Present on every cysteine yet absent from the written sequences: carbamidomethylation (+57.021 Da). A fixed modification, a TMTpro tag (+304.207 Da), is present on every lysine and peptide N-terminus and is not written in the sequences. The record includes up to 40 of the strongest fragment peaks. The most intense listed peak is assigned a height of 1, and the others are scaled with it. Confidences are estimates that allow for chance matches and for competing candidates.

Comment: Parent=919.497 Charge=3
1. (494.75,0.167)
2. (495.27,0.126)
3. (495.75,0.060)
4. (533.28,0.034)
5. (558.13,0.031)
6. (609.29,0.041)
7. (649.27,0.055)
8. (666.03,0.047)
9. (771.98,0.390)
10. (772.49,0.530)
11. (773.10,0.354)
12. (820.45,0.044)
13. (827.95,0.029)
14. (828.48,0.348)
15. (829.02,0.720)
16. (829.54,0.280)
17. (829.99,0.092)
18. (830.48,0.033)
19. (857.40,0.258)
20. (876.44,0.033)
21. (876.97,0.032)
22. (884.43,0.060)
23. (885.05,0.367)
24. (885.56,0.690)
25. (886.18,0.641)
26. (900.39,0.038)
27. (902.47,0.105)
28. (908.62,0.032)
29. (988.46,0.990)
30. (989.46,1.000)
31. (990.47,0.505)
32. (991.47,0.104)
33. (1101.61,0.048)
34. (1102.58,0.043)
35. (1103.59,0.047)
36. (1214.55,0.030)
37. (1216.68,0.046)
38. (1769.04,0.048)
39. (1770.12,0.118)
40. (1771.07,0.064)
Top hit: ADTNLGNILLNVLIPPNM(ox)PCTR
ID confidence: good
Mods: oxidation on M18 | Elemental formula: C113[13C]7H203N31[15N]2O36S2 | Calculated mass: 2755.4685 Da | Order not shown by the fragments: A1-G6, L10-V12, P15-M18, P19-R22
Peak annotations: 533.28 y4 | 988.46 y8 | 494.75 y8^2 | 1101.61 y9 | 1214.55 y10 | 884.43 y15^2 | 876.44 b6 | 1103.59 b8 | 1216.68 b9 | 771.98 b12^2 | 828.48 b13^2 | 1769.04 b14 | 885.05 b14^2

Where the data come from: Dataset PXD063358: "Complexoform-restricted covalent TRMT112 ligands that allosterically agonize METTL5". Sample species: Homo sapiens. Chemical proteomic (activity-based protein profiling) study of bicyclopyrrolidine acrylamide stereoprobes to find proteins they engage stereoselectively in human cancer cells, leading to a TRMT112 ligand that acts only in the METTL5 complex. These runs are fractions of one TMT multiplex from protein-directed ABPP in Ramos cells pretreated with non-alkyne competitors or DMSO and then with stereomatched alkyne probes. Recorded for this sample: strain: Ramos; material: cells; extract: streptavidin enrichment of probe-labelled proteins (protein-directed ABPP); method: TMT multiplex, MS3, Orbitrap; multiplexed conditions: DMSO or competitors FWG-1A, FWG-1B, FWG-2A, FWG-2B (50 µM, 3 h) followed by alkyne probes FWG-3A, FWG-3B, FWG-4A, FWG-4B (10 µM, 1 h); fraction: 01. The digesting enzyme was trypsin. Fragmented using CID. Fragment tolerance: 0.5 m/z.